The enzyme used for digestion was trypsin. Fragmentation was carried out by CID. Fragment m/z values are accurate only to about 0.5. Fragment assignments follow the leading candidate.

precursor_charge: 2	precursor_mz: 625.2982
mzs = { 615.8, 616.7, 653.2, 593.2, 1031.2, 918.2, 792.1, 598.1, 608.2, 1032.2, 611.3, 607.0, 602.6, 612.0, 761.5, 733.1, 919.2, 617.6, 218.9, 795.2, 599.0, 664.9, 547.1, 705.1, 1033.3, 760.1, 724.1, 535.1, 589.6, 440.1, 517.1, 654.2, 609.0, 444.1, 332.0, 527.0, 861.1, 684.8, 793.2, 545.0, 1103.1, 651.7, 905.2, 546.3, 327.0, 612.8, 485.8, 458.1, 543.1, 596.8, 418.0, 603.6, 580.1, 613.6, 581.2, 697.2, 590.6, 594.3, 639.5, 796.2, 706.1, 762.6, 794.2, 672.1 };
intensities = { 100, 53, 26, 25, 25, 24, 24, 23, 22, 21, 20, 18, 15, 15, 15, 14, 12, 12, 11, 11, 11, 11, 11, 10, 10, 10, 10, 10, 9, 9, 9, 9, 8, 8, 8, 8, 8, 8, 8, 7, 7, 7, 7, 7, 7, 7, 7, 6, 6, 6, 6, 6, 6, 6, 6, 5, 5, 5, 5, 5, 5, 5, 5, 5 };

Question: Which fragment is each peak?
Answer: 418.0 y4 | 547.1 y5 +E | 733.1 y6 +W | 861.1 y7 +Q | 918.2 y8 +G | 1031.2 y9 +L | 589.6 y10^2+ +M(+15.99) | 218.9 b2 +AM(+15.99) | 332.0 b3 +L | 517.1 b5 +GQ | 1103.1 b10 | 615.8 prec-H2O^2+ | 919.2 y8 13C

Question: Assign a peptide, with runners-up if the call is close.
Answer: AM(+15.99)LGQWEEAAK (very high, 99%)